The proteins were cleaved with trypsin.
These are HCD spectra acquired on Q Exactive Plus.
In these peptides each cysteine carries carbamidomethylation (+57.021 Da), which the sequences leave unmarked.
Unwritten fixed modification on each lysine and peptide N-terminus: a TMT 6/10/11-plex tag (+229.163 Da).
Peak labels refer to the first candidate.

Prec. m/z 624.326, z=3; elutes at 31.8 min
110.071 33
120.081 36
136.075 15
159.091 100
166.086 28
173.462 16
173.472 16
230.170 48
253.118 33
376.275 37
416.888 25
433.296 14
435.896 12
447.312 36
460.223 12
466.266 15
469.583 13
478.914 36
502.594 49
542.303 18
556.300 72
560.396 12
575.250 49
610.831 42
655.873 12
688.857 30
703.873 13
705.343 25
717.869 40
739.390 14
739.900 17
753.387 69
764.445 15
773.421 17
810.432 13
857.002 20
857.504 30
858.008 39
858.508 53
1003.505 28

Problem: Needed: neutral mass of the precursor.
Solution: Computed: 1869.956 Da. Method: (m/z − 1.00728) × 3.

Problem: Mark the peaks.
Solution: y1 +F 166.09; y2 +S 253.12; y9++ 542.30; b2 +DD 460.22; b3 +D 575.25; b8++ 556.30; b10++ +HW 717.87; b11++ +A 753.39; H immonium 110.07; F immonium 120.08; W immonium 159.09; intact tag 230.17

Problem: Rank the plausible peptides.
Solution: DDDGRLPIHWAISF (0.99)

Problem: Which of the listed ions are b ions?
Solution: b2, b3, b8, b10 and b11.